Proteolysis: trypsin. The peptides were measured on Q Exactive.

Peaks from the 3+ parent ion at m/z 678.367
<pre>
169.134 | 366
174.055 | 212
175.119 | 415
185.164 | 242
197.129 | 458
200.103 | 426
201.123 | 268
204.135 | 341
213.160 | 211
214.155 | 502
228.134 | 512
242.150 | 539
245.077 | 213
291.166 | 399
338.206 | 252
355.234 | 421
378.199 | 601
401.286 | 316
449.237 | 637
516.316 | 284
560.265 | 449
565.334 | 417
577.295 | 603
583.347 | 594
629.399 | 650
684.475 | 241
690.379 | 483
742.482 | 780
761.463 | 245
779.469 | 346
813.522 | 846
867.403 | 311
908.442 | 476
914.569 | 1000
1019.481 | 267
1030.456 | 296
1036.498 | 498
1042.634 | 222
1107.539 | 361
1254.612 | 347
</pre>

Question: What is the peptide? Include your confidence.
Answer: QILVEPVFAQW(+31.99)IQASSGK
ID confidence: 90%

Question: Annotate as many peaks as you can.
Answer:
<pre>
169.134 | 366 int. PV-CO
174.055 | 212 none
175.119 | 415 none
185.164 | 242 int. LV-CO
197.129 | 458 int. PV
200.103 | 426 int. AQ
201.123 | 268 none
204.135 | 341 y2
213.160 | 211 int. LV
214.155 | 502 a2
228.134 | 512 none
242.150 | 539 b2
245.077 | 213 none
291.166 | 399 y3
338.206 | 252 b3-NH3
355.234 | 421 b3
378.199 | 601 y4
401.286 | 316 none
449.237 | 637 y5
516.316 | 284 none
560.265 | 449 y6-NH3
565.334 | 417 b5-H2O
577.295 | 603 y6
583.347 | 594 b5
629.399 | 650 none
684.475 | 241 none
690.379 | 483 y7
742.482 | 780 none
761.463 | 245 b7-H2O
779.469 | 346 b7
813.522 | 846 none
867.403 | 311 none
908.442 | 476 y8
914.569 | 1000 none
1019.481 | 267 y9-NH3
1030.456 | 296 none
1036.498 | 498 y9
1042.634 | 222 none
1107.539 | 361 y10
1254.612 | 347 y11
</pre>